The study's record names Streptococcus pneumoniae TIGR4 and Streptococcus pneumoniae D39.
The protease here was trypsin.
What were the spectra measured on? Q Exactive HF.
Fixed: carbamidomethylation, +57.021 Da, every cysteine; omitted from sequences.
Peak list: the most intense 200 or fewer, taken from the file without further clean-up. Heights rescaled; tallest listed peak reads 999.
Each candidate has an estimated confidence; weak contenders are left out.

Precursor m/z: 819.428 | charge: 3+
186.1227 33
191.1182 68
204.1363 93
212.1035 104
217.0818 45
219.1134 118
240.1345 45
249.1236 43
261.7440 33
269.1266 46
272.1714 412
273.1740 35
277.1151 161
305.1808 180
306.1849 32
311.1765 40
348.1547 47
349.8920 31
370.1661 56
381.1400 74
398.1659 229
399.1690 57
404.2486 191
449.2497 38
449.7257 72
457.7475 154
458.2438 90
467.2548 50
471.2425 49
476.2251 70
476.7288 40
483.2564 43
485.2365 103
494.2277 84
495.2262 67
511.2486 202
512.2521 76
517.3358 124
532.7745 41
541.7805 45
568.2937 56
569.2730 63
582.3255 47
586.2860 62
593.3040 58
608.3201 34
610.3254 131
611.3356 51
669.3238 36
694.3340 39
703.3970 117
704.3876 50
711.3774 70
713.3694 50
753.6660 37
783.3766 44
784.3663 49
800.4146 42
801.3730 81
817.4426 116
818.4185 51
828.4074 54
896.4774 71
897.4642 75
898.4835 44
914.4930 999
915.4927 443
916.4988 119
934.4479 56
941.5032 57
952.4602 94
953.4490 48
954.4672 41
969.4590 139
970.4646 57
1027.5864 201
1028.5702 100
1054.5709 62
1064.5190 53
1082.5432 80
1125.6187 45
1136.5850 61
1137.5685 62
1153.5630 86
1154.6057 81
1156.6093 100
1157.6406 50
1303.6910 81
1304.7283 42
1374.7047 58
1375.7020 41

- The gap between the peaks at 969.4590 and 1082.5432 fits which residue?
  It works out to 113.0842, which fits leucine or isoleucine (L/I) (residue mass 113.0841).

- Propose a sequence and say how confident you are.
  QKAEETGGPALAFELPNGEIVTGK
How sure: 99%
Also possible: none close

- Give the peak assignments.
  186.12 [y(2)-H2O]; 191.12 [internal AF-CO]; 204.14 [y(2)]; 212.10 [internal PN]; 219.11 [internal AF]; 240.13 [b(2)-NH3]; 269.13 [internal PNG]; 305.18 [y(3)]; 306.18 [y(3) isotope]; 311.18 [b(3)-NH3]; 348.15 [internal AFE]; 398.17 [internal PNGE]; 399.17 [internal PNGE isotope]; 404.25 [y(4)]; 449.73 [b(9)^2]; 457.75 [y(9)^2]; 476.23 [b(10)-H2O^2]; 476.73 [b(10)-H2O^2 isotope]; 485.24 [b(10)^2]; 511.25 [internal PNGEI]; 512.25 [internal PNGEI isotope]; 517.34 [y(5)]; 532.77 [b(11)-H2O^2]; 541.78 [b(11)^2]; 568.29 [b(12)-H2O^2]; 586.29 [b(5)]; 669.32 [b(6)-H2O]; 703.40 [y(7)]; 783.38 [b(8)-H2O]; 800.41 [y(8)-NH3]; 801.37 [b(8)]; 817.44 [y(8)]; 896.48 [y(9)-H2O]; 897.46 [y(9)-NH3]; 914.49 [y(9)]; 915.49 [y(9) isotope]; 916.50 [y(9) 2nd isotope]; 969.46 [b(10)]; 970.46 [b(10) isotope]; 1027.59 [y(10)]; 1064.52 [b(11)-H2O]; 1082.54 [b(11)]; 1153.56 [b(12)]; 1156.61 [y(11)]; 1303.69 [y(12)]; 1374.70 [y(13)]; 1375.70 [y(13) isotope]

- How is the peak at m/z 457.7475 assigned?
  Peak at m/z 457.7475, assigned y(9)^2: the last 9 residues (PNGEIVTGK), charge 2+.

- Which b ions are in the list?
  b5, b8, b9, b10, b11 and b12.

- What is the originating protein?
  UPF0371 protein SPD_0310 (SPD_0310, Q04MC1, Streptococcus pneumoniae), residues 350 to 373.